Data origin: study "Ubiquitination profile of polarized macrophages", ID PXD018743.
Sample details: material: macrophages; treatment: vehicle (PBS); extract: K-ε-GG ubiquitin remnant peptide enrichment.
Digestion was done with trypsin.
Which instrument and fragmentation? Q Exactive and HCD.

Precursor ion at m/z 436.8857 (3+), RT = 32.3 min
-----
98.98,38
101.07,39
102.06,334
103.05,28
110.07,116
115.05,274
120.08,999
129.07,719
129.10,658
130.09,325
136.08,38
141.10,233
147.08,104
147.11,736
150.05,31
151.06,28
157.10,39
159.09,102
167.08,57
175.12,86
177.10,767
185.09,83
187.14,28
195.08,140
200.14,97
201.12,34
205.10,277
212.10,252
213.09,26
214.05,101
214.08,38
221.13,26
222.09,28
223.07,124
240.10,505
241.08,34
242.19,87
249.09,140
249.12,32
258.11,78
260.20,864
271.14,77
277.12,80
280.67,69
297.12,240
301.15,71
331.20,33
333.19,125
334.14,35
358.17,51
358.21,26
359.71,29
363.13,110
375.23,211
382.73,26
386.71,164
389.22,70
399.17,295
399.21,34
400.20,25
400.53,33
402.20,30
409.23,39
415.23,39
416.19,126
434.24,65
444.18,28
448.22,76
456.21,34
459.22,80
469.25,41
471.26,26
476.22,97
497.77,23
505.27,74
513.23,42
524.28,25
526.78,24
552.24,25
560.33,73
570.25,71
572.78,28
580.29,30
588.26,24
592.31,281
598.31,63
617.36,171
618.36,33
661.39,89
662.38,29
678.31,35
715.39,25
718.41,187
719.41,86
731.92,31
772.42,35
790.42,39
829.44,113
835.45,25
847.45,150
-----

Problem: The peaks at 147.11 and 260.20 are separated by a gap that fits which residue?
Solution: The gap equals 113.09 and corresponds to leucine or isoleucine (L/I), which has a residue mass of 113.08.

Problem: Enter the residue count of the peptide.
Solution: The peptide has 10 residues.

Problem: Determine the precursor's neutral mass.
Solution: 1307.635 Da. Working: subtract the proton mass 1.00728 from the m/z, then multiply by 3.

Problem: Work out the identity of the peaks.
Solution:
147.11 → y1 +K
260.20 → y2 +I
375.23 → y3 +D
617.36 → y4 +K(gg)
718.41 → y5 +T
359.71 → y5++
847.45 → y6 +E
497.77 → y7++ +F
258.11 → b2 +EQ
129.10 → y1-H2O
130.09 → y1-NH3
242.19 → y2-H2O
829.44 → y6-H2O
415.23 → y6-H2O++
240.10 → b2-H2O
241.08 → b2-NH3
297.12 → b3-H2O
444.18 → b4-H2O
102.06 → a1
334.14 → internal-GFE
459.22 → internal-TK(gg)D
471.26 → internal-K(gg)DI
588.26 → internal-ETK(gg)D
101.07 → imm. Q
120.08 → imm. F

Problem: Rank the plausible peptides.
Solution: EQGFETK(gg)DIK (0.99)